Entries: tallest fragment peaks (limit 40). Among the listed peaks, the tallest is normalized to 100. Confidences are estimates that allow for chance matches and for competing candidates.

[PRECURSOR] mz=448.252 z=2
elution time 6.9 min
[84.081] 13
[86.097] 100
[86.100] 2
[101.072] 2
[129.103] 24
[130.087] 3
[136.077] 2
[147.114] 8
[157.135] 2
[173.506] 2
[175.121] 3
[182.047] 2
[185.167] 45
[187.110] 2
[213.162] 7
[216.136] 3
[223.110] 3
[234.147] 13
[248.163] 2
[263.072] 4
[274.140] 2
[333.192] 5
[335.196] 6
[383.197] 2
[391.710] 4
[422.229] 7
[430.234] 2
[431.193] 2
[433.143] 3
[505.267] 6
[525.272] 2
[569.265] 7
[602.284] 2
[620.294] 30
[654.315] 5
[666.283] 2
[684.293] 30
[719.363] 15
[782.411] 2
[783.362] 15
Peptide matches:
- LKEYQSK [99%]
Formula: C40H66N10O13 | Monoisotopic mass: 894.4811 Da | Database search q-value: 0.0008 | Precursor neutral mass: 894.489 Da
Assigned peaks: 84.081: Imm-K-NH3, 86.097: Imm-L/I, 101.072: Imm-Q, 129.103: y(1)-H2O+, 130.087: y(1)-NH3+, 136.077: Imm-Y, 147.114: y(1)+, 216.136: y(2)-H2O+, 234.147: y(2)+, 383.197: y(6)-NH3++, 391.710: y(6)++, 525.272: y(4)+, 654.315: y(5)+, 782.411: y(6)+

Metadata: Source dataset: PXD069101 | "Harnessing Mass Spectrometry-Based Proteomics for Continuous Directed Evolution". The sample was taken from Saccharomyces cerevisiae. Sample details: method: nano C18 LC, Orbitrap Fusion DDA, label-free. The proteins had been digested by trypsin. Fragmentation: HCD.